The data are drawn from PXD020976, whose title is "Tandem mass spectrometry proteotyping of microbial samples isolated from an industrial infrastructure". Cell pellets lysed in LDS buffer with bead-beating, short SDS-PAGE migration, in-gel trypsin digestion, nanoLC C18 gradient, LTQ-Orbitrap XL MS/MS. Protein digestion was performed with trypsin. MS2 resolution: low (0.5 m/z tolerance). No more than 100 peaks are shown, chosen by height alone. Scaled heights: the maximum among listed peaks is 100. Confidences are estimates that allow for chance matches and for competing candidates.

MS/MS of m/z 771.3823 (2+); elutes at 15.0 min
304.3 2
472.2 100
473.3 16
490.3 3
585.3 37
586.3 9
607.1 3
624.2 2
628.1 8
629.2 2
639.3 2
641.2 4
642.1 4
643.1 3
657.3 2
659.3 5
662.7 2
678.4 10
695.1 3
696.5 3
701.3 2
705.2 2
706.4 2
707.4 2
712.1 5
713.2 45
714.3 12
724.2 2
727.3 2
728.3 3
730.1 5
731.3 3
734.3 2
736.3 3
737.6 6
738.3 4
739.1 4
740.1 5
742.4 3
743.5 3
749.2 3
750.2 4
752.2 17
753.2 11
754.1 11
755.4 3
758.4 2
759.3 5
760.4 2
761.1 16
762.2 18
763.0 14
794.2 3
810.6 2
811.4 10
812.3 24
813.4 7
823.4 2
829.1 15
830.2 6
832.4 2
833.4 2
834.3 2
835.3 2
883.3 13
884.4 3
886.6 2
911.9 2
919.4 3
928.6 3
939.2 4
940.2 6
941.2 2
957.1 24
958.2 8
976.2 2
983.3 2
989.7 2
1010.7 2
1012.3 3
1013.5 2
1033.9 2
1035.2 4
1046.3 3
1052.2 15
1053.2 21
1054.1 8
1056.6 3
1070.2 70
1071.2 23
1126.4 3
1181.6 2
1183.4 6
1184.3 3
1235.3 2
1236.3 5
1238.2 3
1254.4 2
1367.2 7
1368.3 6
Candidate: DATAGNEAVQLPAER
Estimated probability: 0.99
PTMs: none | Chemical formula: C63H104N20O25 | Precursor error: +1.2 ppm | Intensity explained: 70% | Bonds covered: 10 of 14 | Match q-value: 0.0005
Explained peaks: 472.2 = y4, 585.3 = y5 +L, 713.2 = y6 +Q, 812.3 = y7 +V, 883.3 = y8 +A, 1012.3 = y9 +E, 1126.4 = y10 +N, 1183.4 = y11 +G, 1254.4 = y12 +A, 678.4 = y13^2+ +T, 730.1 = b8, 829.1 = b9 +V, 957.1 = b10 +Q, 1070.2 = b11 +L, 695.1 = y6-18, 794.2 = y7-18, 641.2 = b7-18, 642.1 = b7-17, 712.1 = b8-18, 811.4 = b9-18, 939.2 = b10-18, 940.2 = b10-17, 1052.2 = b11-18, 1053.2 = b11-17, 762.2 = precursor-18^2+, 473.3 = y4 13C, 586.3 = y5 13C, 714.3 = y6 13C, 813.4 = y7 13C, 830.2 = b9 13C, 884.4 = y8 13C, 941.2 = b10-17 13C, 958.2 = b10 13C, 1013.5 = y9 13C, 1054.1 = b11-17 13C, 1071.2 = b11 13C, 1184.3 = y11 13C